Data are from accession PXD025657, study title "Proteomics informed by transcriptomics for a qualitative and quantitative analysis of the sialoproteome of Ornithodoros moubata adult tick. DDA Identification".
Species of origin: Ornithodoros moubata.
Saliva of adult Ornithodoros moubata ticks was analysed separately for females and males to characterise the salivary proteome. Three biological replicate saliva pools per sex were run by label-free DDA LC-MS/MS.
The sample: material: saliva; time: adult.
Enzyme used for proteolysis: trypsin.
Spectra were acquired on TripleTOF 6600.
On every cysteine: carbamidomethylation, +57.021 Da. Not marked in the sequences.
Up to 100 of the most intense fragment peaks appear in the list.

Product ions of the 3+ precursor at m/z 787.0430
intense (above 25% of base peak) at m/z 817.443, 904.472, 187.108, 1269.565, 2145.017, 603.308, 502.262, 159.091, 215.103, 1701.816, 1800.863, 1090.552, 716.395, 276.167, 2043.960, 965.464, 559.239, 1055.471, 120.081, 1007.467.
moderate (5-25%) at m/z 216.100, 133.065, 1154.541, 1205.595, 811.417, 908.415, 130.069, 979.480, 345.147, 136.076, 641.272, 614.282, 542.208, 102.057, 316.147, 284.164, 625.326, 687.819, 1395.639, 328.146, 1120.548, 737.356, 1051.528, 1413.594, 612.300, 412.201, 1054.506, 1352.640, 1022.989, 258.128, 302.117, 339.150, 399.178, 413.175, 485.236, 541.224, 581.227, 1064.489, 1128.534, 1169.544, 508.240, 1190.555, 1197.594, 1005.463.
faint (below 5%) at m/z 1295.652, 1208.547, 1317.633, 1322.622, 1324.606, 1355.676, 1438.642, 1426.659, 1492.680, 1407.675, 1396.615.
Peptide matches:
1. DVTNEVEVVFDWSTLTPETR plus a sodium ion in place of a proton (+21.982 Da), site not determined [90%]
From protein: Vitellogenin-1 (A0A1Z5LIL2) | Residues: 633-652 | Species: Ornithodoros moubata | Observed mass: 2358.107 Da
Explained peaks: 120.08 is imm F; 159.09 is imm W; 187.11 is a2; 215.10 is b2; 216.10 is internal TN; 276.17 is y2; 316.15 is b3; 485.24 is y4-NH3; 502.26 is y4; 541.22 is b5-H2O; 542.21 is b5-NH3; 559.24 is b5; 603.31 is y5; 641.27 is b6-NH3; 716.40 is y6; 817.44 is y7; 904.47 is y8; 965.46 is y16^2; 1007.47 is b9; 1064.49 is y18-NH3^2; 1090.55 is y9; 1154.54 is b10; 1205.60 is y10; 1269.57 is b11; 1352.64 is y11; 1701.82 is y14; 1800.86 is y15; 2043.96 is y17; 2145.02 is y18